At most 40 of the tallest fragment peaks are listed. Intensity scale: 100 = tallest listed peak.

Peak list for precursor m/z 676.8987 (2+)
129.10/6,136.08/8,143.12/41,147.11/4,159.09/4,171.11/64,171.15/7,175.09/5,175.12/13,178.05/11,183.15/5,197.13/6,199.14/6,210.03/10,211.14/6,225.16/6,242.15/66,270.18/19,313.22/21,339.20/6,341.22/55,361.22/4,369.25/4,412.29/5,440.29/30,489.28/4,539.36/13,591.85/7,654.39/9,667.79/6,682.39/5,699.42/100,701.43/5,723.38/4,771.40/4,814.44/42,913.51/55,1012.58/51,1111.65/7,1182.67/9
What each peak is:
y6 699.42
b3 242.15
b2 171.11
b4 341.22
y8 913.51
y9 1012.58
y7 814.44
a2 143.12
b5 440.29
a4 313.22
VAV internal 270.18
y1 175.12
b6 539.36
b7 654.39
VV-CO internal 171.15
y10 1111.65
y11++ 591.85
PL internal 211.14
PLQ internal 339.20
VV internal 199.14
PL-CO internal 183.15
a5 412.29
y6-NH3 682.39
y3 361.22
y4 489.28
VAVV internal 369.25
Putative peptide: AVAVVVDPLQSVR - 99%
Modified residues: none
Error: +0.4 ppm
Share of listed intensity explained: 88%
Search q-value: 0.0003
Precursor neutral mass: 1351.783 Da
Stretches of unproven order: A1-V2, P8-L9, S11-V12

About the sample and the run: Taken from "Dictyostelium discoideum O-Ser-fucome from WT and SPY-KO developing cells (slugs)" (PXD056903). The sample was taken from Dictyostelium discoideum. O-fucosylated proteins of Dictyostelium discoideum slugs were captured by immunoprecipitation with anti-O-Ser-fucose antibodies. Wild-type AX3 was compared with a spy knockout lacking the O-fucosyltransferase, using three biological replicates with three technical replicates each. Recorded for this sample: strain: AX3; genotype: wild type; treatment: immunoprecipitation with anti-O-Ser-fucose antibody; extract: anti-FOS immunoprecipitate. Proteolysis: trypsin. Spectra from Q Exactive Plus, fragmentation method HCD.